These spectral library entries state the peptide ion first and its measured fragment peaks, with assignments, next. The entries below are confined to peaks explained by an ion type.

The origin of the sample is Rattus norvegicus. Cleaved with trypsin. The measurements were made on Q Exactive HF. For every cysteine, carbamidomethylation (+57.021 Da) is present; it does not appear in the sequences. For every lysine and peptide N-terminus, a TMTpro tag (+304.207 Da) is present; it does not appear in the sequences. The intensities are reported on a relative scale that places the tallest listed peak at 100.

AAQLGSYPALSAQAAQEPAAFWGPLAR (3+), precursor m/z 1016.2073
[
mass_to_charge 136.076, height 20.0, ion imm Y
mass_to_charge 141.102, height 6.3, ion internal PA-CO
mass_to_charge 169.097, height 12.0, ion internal PA
mass_to_charge 175.119, height 4.9, ion y1
mass_to_charge 200.103, height 6.6, ion internal AQ
mass_to_charge 240.134, height 4.1, ion internal PAA
mass_to_charge 258.108, height 3.3, ion internal QE
mass_to_charge 271.140, height 4.9, ion internal AQA
mass_to_charge 282.181, height 6.9, ion internal PAL
mass_to_charge 287.135, height 2.6, ion internal SAQ
mass_to_charge 358.172, height 2.4, ion internal SAQA
mass_to_charge 369.213, height 4.3, ion internal PALS
mass_to_charge 376.252, height 5.4, ion b1
mass_to_charge 447.289, height 5.1, ion b2
mass_to_charge 456.293, height 4.6, ion y4
mass_to_charge 513.315, height 15.7, ion y5
mass_to_charge 568.309, height 6.4, ion internal PALSAQ
mass_to_charge 575.348, height 18.0, ion b3
mass_to_charge 688.432, height 18.0, ion b4
mass_to_charge 699.394, height 14.7, ion y6
mass_to_charge 745.453, height 17.1, ion b5
mass_to_charge 804.491, height 4.0, ion a6
mass_to_charge 814.475, height 28.9, ion b6-H2O
mass_to_charge 832.485, height 35.8, ion b6
mass_to_charge 846.462, height 13.8, ion y7
mass_to_charge 917.500, height 8.2, ion y8
mass_to_charge 967.554, height 13.0, ion a7
mass_to_charge 977.538, height 37.4, ion b7-H2O
mass_to_charge 988.536, height 3.9, ion y9
mass_to_charge 995.549, height 70.8, ion b7
mass_to_charge 1068.566, height 2.7, ion y10-NH3
mass_to_charge 1085.590, height 100.0, ion y10
mass_to_charge 1092.602, height 5.9, ion b8
mass_to_charge 1163.639, height 19.8, ion b9
mass_to_charge 1196.621, height 3.1, ion y11-H2O
mass_to_charge 1214.633, height 26.3, ion y11
mass_to_charge 1248.729, height 2.8, ion a10
mass_to_charge 1276.724, height 11.1, ion b10
mass_to_charge 1325.668, height 7.5, ion y12-NH3
mass_to_charge 1342.692, height 21.9, ion y12
mass_to_charge 1363.755, height 4.9, ion b11
mass_to_charge 1413.729, height 28.5, ion y13
mass_to_charge 1416.781, height 4.8, ion b12-H2O
mass_to_charge 1434.794, height 3.6, ion b12
mass_to_charge 1484.765, height 17.3, ion y14
mass_to_charge 1562.853, height 3.0, ion b13
mass_to_charge 1595.799, height 3.8, ion y15-NH3
mass_to_charge 1612.825, height 8.0, ion y15
mass_to_charge 1633.887, height 14.7, ion b14
mass_to_charge 1683.863, height 3.9, ion y16
mass_to_charge 1770.892, height 5.4, ion y17
]
Estimated confidence: 99%

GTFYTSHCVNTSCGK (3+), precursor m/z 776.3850
[
mass_to_charge 110.071, height 100.0, ion imm H
mass_to_charge 136.076, height 15.2, ion imm Y
mass_to_charge 197.103, height 8.1, ion internal SH-CO
mass_to_charge 225.098, height 5.6, ion internal SH
mass_to_charge 298.097, height 5.9, ion internal HC
mass_to_charge 305.215, height 11.3, ion cleaved tag
mass_to_charge 362.236, height 4.6, ion b1
mass_to_charge 451.320, height 12.5, ion y1
mass_to_charge 463.284, height 11.0, ion b2
mass_to_charge 508.342, height 31.0, ion y2
mass_to_charge 582.358, height 4.5, ion a3
mass_to_charge 610.352, height 33.4, ion b3
mass_to_charge 668.372, height 37.7, ion y3
mass_to_charge 745.422, height 9.5, ion a4
mass_to_charge 755.405, height 53.4, ion y4
mass_to_charge 773.416, height 36.2, ion b4
mass_to_charge 846.468, height 5.6, ion a5
mass_to_charge 856.452, height 62.1, ion y5
mass_to_charge 874.463, height 47.8, ion b5
mass_to_charge 933.498, height 9.1, ion a6
mass_to_charge 943.486, height 52.9, ion b6-H2O
mass_to_charge 953.469, height 8.9, ion y6-NH3
mass_to_charge 961.495, height 80.3, ion b6
mass_to_charge 970.494, height 59.1, ion y6
mass_to_charge 1052.545, height 12.7, ion y7-NH3
mass_to_charge 1069.562, height 39.9, ion y7
mass_to_charge 1080.543, height 32.3, ion b7-H2O
mass_to_charge 1098.554, height 39.7, ion b7
mass_to_charge 1212.568, height 6.5, ion y8-NH3
mass_to_charge 1229.594, height 29.6, ion y8
mass_to_charge 1230.589, height 65.0, ion a8
mass_to_charge 1258.585, height 67.7, ion b8
mass_to_charge 1329.657, height 9.3, ion a9
mass_to_charge 1357.653, height 16.0, ion b9
mass_to_charge 1366.654, height 15.3, ion y9
mass_to_charge 1443.701, height 5.0, ion a10
mass_to_charge 1453.686, height 4.8, ion y10
mass_to_charge 1471.696, height 29.7, ion b10
mass_to_charge 1554.731, height 15.2, ion y11
mass_to_charge 1572.743, height 5.6, ion b11
]
Estimated confidence: 99%